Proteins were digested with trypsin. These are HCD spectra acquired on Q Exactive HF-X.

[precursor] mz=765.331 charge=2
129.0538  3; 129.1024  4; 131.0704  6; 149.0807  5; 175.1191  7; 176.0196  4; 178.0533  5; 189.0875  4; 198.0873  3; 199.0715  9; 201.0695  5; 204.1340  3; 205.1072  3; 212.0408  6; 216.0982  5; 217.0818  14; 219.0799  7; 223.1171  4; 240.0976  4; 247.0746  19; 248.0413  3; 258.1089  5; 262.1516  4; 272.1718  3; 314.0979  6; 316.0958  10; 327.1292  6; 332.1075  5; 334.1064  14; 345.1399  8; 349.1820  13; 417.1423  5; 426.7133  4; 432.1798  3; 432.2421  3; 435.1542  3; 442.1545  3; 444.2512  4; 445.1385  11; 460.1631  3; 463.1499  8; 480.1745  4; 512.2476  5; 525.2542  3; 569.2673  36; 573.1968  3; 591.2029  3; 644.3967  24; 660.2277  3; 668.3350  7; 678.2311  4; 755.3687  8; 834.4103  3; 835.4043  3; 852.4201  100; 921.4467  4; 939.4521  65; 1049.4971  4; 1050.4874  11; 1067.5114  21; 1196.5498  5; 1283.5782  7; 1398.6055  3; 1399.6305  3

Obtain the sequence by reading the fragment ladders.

Precursor m/z 765.331 at 2+ works out to 1528.647 Da neutral mass.

y ladder as read from the C-terminus, with water plus a proton (19.018) as the base:
y1 175.1191: +156.1013 = R
y2 262.1516: +87.0325 = S
y3 349.1820: +87.0304 = S
y4 512.2476: +163.0656 = Y
y5 569.2673: +57.0197 = G
y6 668.3350: +99.0677 = V
y7 755.3687: +87.0337 = S
y8 852.4201: +97.0514 = P
y9 939.4521: +87.0320 = S
y10 1067.5114: +128.0593 = Q
y11 1196.5498: +129.0384 = E
y12 1283.5782: +87.0284 = S
y13 1398.6055: +115.0273 = D
What is left from the last y ion to MH+: 131.05 = M

b ions read from the N-terminal end; the starting point is a proton (1.007):
b2 247.0746: +246.0673 = possibly D + M (order not shown)
b3 334.1064: +87.0318 = S
b4 463.1499: +129.0435 = E
b5 591.2029: +128.0530 = Q
b6 678.2311: +87.0282 = S

Peptide match MDSEQSPSVGYSSR; calc. mass 1528.646 Da.

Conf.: 0.99
What each peak is: 175.1191 y1, 189.0875 internal SE-CO, 198.0873 internal QS-H2O, 199.0715 internal SE-H2O, 216.0982 internal QS, 217.0818 internal SE, 219.0799 a2, 240.0976 internal EQ-H2O, 247.0746 b2, 258.1089 internal EQ, 262.1516 y2, 314.0979 internal DSE-H2O, 316.0958 b3-H2O, 327.1292 internal SEQ-H2O, 332.1075 internal DSE, 334.1064 b3, 345.1399 internal SEQ, 349.1820 y3, 426.7133 y8 2+, 435.1542 a4, 445.1385 b4-H2O, 463.1499 b4, 512.2476 y4, 525.2542 y10-H2O 2+, 569.2673 y5, 573.1968 b5-H2O, 591.2029 b5, 660.2277 b6-H2O, 668.3350 y6, 678.2311 b6, 755.3687 y7, 834.4103 y8-H2O, 852.4201 y8, 921.4467 y9-H2O, 939.4521 y9, 1049.4971 y10-H2O, 1050.4874 y10-NH3, 1067.5114 y10, 1196.5498 y11, 1283.5782 y12, 1398.6055 y13